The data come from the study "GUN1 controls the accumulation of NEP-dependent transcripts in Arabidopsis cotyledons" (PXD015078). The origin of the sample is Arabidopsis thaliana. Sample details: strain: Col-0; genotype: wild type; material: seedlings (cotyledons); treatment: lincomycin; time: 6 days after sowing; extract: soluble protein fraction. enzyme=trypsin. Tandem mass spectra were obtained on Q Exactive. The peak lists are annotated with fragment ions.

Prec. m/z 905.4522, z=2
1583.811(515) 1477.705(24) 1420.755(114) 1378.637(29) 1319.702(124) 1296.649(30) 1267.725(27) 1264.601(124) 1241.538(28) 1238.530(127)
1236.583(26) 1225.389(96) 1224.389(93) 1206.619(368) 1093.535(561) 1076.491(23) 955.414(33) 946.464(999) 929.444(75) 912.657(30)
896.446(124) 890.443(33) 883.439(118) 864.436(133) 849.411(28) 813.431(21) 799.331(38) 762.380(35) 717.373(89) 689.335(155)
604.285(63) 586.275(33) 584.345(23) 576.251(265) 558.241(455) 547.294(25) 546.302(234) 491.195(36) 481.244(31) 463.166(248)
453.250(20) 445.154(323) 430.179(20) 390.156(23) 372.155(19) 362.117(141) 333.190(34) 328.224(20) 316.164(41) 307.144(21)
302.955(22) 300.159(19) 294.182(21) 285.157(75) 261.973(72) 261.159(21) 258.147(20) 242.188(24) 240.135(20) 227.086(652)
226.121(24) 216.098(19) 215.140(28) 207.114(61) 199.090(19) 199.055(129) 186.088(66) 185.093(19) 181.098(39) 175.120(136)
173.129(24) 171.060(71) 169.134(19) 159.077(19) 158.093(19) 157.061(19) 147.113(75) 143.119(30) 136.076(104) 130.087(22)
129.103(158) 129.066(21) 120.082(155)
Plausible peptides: unknown
Precursor neutral mass: 1808.890 Da